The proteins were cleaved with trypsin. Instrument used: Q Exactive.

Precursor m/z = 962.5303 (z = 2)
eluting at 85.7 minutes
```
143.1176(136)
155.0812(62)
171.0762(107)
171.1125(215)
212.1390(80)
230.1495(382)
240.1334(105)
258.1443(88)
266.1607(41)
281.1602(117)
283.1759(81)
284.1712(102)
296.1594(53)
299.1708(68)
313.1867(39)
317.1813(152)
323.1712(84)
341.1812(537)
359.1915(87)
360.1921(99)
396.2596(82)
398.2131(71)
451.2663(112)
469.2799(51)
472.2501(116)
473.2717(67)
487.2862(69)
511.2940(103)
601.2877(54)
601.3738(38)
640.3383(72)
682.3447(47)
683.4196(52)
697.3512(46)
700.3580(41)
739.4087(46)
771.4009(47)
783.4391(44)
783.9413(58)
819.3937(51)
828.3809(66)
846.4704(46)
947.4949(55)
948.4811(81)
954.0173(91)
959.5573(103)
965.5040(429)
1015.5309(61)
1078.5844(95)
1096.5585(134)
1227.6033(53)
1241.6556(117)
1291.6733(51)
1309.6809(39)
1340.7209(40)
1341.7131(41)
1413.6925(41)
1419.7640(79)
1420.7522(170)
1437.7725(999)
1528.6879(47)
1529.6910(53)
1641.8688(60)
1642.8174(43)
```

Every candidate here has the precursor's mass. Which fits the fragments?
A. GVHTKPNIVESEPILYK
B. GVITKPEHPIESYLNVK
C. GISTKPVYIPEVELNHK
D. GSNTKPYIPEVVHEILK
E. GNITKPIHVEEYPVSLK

GISTKPVYIPEVELNHK (C). b and y ions with a match: 1 for A, 0 for B, 17 for C, 0 for D and 0 for E.

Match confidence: very strong
Annotation: [(1437.7725, "y12"), (341.1812, "b4-H2O"), (965.5040, "y8"), (230.1495, "a3"), (171.1125, "b2"), (1420.7522, "y12-NH3"), (317.1813, "internal STK"), (143.1176, "a2"), (1241.6556, "y10"), (240.1334, "b3-H2O"), (511.2940, "y4"), (959.5573, "b9"), (284.1712, "y2"), (360.1921, "internal PVY"), (1078.5844, "y9"), (954.0173, "precursor-NH3^2"), (258.1443, "b3"), (359.1915, "b4"), (948.4811, "y8-NH3"), (1419.7640, "y12-H2O"), (640.3383, "y5"), (398.2131, "y3"), (487.2862, "b5"), (299.1708, "internal STK-H2O"), (473.2717, "internal PVYI"), (783.9413, "y13^2 isotope"), (947.4949, "y8-H2O"), (469.2799, "b5-H2O"), (846.4704, "b8"), (739.4087, "y6"), (783.4391, "y13^2"), (266.1607, "y2-H2O"), (1341.7131, "y11 isotope"), (1340.7209, "y11")]
Likely interfering peptide: GPKLDADMPEVAVEGPNGK, charge 2, m/z 962.48; its peaks: b2 155.0812, b3 283.1759, b4 396.2596, y5 472.2501, b7 697.3512, y7 700.3580, y8 771.4009, y11 1096.5585, y12 1227.6033, y15 1528.6879